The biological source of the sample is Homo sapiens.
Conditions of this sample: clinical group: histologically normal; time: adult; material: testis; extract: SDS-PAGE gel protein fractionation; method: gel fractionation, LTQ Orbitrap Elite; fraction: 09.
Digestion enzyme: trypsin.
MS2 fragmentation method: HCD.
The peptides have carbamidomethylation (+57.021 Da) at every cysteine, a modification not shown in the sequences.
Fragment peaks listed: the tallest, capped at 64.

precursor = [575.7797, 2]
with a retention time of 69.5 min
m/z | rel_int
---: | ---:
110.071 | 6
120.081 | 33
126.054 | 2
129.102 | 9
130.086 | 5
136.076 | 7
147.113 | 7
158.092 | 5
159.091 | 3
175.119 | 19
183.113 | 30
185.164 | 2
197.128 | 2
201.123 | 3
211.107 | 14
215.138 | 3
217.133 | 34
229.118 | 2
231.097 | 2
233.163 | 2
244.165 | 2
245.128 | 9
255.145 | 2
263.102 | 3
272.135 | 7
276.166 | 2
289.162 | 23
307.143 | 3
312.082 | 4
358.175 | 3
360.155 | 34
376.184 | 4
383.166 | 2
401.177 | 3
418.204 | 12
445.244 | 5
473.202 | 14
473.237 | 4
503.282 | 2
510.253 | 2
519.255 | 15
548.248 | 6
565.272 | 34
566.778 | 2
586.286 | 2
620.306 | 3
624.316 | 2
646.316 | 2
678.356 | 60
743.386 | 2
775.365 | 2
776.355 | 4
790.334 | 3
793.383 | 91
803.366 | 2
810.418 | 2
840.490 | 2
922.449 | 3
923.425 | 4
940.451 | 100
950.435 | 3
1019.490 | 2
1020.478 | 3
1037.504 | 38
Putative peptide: [Acetyl]-APFDLFENR 0.99
Mods: acetylation on the N-terminus
Molecular formula: C53H75N13O16
Share of listed intensity explained: 88%
Protein: Heat shock protein HSP 90-alpha (HSP90AA1, P07900)
Location: 347-355
Organism: Homo sapiens
Observed mass: 1149.545 Da
Residues the ladder does not order: none
Matched peaks: imm(F) 120.081; y1-NH3+ 158.092; y1+ 175.119; a2+ 183.113; DL-CO internal 201.123; b2+ 211.107; PF-CO internal 217.133; DL internal 229.118; PF internal 245.128; FD internal 263.102; y2-NH3+ 272.135; y2+ 289.162; b3+ 358.175; PFD internal 360.155; FDL internal 376.184; y3-NH3+ 401.177; y3+ 418.204; b4+ 473.202; PFDL internal 473.237; y8-H2O++ 510.253; y8++ 519.255; y4-NH3+ 548.248; y4+ 565.272; precursor-H2O++ 566.778; b5+ 586.286; PFDLF internal 620.306; y5+ 678.356; y6-H2O+ 775.365; y6-NH3+ 776.355; y6+ 793.383; y7-H2O+ 922.449; y7-NH3+ 923.425; y7+ 940.451; y8-H2O+ 1019.490; y8-NH3+ 1020.478; y8+ 1037.504